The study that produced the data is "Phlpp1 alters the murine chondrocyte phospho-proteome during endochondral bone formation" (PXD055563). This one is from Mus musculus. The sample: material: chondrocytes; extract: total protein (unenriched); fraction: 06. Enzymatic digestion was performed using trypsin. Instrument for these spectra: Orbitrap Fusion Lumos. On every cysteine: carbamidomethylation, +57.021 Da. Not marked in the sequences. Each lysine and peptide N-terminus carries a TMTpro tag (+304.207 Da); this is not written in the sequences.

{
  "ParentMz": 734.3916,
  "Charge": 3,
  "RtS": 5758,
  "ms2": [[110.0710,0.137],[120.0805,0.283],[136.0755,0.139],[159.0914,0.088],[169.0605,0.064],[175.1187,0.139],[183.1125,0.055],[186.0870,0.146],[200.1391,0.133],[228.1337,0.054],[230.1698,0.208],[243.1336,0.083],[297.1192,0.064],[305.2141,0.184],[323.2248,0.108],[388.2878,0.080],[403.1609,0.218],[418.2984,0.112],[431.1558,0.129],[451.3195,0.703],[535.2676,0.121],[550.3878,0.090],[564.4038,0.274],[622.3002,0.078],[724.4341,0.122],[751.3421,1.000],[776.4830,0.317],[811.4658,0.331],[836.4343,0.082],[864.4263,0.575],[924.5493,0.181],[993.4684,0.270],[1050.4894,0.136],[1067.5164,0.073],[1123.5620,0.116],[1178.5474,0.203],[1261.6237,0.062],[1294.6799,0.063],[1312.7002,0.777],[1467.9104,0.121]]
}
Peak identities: 186.0870 [GQ internal]; 200.1391 [QV-CO internal]; 228.1337 [QV internal]; 243.1336 [EL internal]; 305.2141 [cleaved tag]; 451.3195 [y1]; 535.2676 [b2]; 564.4038 [y2]; 622.3002 [b3]; 724.4341 [y3]; 751.3421 [b4]; 811.4658 [y4]; 836.4343 [a5]; 864.4263 [b5]; 924.5493 [y5]; 993.4684 [b6]; 1050.4894 [b7]; 1178.5474 [b8]
Best hit: DDSELEGQVISCLK
How sure: very high, 99%
Modifications: only the fixed ones; Calculated monoisotopic mass: 2200.1542 Da; Mass error: -0.6 ppm; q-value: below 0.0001; Organism: Mus musculus